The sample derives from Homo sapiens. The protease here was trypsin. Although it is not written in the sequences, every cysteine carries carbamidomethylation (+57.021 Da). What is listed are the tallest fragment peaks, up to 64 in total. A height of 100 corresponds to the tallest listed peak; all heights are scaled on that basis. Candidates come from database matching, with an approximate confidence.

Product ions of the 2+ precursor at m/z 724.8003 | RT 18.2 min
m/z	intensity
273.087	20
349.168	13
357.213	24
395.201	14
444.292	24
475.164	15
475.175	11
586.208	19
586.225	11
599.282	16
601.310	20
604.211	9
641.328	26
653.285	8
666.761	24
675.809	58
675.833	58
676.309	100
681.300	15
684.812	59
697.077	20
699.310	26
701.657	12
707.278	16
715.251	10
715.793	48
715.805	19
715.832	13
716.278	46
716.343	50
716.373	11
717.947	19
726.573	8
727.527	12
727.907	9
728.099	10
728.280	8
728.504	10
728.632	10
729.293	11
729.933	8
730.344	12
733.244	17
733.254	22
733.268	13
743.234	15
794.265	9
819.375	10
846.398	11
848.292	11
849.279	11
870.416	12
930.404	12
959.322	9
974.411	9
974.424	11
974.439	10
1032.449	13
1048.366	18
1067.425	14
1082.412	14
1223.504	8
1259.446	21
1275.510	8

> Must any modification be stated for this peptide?
Yes, report phosphorylation on Y10.

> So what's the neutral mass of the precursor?
Applying (m/z − 1.00728) × 2 yields 1447.586 Da.

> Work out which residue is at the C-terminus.
Arginine, written R.

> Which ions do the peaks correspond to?
475.175: y_3
586.208: y_4-H2O
601.310: b_5
604.211: y_4
675.809: precursor-H3PO4^2
699.310: b_6-NH3
715.251: y_5-H2O
715.793: precursor-H2O^2
716.278: precursor-NH3^2
716.343: b_6
733.254: y_5
848.292: y_6
959.322: y_7-H2O
974.424: b_8
1048.366: y_8

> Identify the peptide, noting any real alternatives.
RLMAEDEEGY(ph)R
Estimated probability: 0.99

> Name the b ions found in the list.
b5, b6 and b8.

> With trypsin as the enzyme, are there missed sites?
n = 1; after R1.